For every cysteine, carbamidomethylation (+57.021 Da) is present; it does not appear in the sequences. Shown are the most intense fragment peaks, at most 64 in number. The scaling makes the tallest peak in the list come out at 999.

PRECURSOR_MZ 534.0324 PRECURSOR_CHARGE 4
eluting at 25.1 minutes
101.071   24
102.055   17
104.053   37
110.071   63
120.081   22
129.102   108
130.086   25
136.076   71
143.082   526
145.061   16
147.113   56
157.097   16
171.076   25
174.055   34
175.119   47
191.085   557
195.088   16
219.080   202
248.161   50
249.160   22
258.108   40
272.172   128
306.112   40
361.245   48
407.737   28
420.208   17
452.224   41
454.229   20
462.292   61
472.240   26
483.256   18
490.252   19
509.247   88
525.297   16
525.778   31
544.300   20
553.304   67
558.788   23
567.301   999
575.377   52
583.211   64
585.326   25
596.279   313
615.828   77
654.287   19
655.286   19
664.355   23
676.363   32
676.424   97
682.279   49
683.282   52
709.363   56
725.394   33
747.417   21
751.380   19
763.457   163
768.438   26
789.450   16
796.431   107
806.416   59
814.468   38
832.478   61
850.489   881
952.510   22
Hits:
1) KEEPPS[+27.9949]LRPAPPPISGGGYR 20%
2) [+27.9949]-KEEPPSLRPAPPPISGGGYR 10%
The site of the modification is ambiguous.
Labelled peaks (best match): {"immonium E": 102.06, "immonium Y": 136.08, "y(1)": 175.12, "y(4)": 452.22, "b(8)²⁺": 483.26, "y(5)": 509.25, "b(10)-NH3²⁺": 558.79, "b(10)²⁺": 567.30, "y(6)": 596.28, "b(11)²⁺": 615.83, "b(12)²⁺": 664.36, "y(7)": 709.36, "y(8)": 806.42}

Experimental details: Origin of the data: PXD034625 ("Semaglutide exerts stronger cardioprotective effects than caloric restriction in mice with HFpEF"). Sample origin: Mus musculus. Proteins from plasma digested with trypsin, peptides fractionated offline (Dionex Ultimate 3000), separated by Easy-nLC 1200 and measured on Orbitrap Exploris 480 or Q Exactive HF; DDA library runs, DIA for samples. Sample details: material: blood plasma. Proteins were proteolysed with trypsin. The experiment used HCD for fragmentation.